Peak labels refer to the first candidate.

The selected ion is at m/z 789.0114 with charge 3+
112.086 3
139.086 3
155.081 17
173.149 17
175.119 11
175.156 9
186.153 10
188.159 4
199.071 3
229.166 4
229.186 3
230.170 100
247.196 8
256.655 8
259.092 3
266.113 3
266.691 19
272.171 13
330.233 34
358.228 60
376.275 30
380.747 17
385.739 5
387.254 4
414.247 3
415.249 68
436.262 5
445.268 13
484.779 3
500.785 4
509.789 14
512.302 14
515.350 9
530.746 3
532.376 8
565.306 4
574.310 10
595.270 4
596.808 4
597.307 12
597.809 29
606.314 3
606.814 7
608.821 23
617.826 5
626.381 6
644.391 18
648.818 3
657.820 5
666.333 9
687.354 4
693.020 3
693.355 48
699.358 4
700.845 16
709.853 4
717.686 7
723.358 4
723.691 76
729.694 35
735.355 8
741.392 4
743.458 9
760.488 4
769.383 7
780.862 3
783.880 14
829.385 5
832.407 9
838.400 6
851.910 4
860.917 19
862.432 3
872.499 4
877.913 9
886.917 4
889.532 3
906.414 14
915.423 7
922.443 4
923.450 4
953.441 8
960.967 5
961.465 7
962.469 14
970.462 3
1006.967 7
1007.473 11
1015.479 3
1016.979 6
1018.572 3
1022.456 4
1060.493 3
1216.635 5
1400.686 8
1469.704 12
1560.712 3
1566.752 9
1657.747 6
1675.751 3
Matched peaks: 376.275 y1 +K(+229.16) | 532.376 y2 +R | 266.691 y2(2+) | 760.488 y4 +VE | 380.747 y4(2+) | 889.532 y5 +E | 445.268 y5(2+) | 1018.572 y6 +E | 509.789 y6(2+) | 574.310 y7(2+) +E | 358.228 b1 +(+229.16)-Q | 415.249 b2 +G | 512.302 b3 +P | 769.383 b5 +PC(+57.02) | 515.350 y2-17 | 644.391 y3-17 | 743.458 y4-17 | 872.499 y5-17 | 436.262 y5-18(2+) | 500.785 y6-18(2+) | 565.306 y7-18(2+) | 1216.635 y8-98 | 608.821 y8-98(2+) | 666.333 y9-98(2+) | 838.400 b6-98 | 953.441 b7-98 | 330.233 a1 | 387.254 a2 | 741.392 a5 | 112.086 Imm-R-17 | 230.170 cleaved tag
Suggested sequence: (+229.16)-QGPPC(+57.02)S(+79.97)DS(+79.97)EEEVERK(+229.16) (prob. 99%)
Mods: a TMT 6/10/11-plex tag on the N-terminus, carbamidomethylation on C5, phosphorylation on S6, phosphorylation on S8 and a TMT 6/10/11-plex tag on K15
Calculated mass: 2364.0112 Da
Precursor mass error: +0.5 ppm
Matched intensity: 45%
Bonds covered: 10 of 14
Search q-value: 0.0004
Source protein: Ribosomal RNA-processing protein 8 (RRP8, O43159)
Protein positions: 99-113
Organism: Homo sapiens
Observed mass: 2364.012 Da
Residues whose order the peaks leave open: P4-C5, S6-S8, V12-E13

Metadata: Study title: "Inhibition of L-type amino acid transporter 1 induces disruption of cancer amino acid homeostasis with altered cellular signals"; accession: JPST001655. The sample was taken from Homo sapiens. Recorded for this sample: material: biliary tract cancer cells; strain: KKU-100; time: 15 min; extract: Fe(III)-IMAC phosphopeptide enrichment. Proteins were subjected to digestion with trypsin. Data were collected on Q Exactive.